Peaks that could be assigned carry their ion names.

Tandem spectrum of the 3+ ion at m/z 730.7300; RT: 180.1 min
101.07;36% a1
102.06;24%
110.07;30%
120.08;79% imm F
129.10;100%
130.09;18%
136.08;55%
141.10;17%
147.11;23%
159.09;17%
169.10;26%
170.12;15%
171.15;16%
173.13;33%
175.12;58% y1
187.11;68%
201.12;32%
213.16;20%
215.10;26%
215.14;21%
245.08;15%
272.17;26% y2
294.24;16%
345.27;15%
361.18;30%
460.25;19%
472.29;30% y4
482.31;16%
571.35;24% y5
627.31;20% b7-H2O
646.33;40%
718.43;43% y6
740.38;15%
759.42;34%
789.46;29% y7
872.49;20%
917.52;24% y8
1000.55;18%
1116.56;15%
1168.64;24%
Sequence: QASSGTIILSPAM[Oxidation]QAFVSLPR [90%]
From protein: Nck-associated protein 1-like (NCKAP1L, P55160)
Position in protein: 800-820
Taxon: Homo sapiens
Measured neutral mass: 2189.168 Da
Residues the ladder does not order: Q1-M13, S18-L19

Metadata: The sample was sourced from Homo sapiens. Conditions of this sample: material: peripheral blood mononuclear cells; treatment: inflammatory stimulation plus dexamethasone; extract: nuclear proteins; method: Q Exactive LC-MS/MS. Protease used: trypsin. Fragmentation technique: HCD.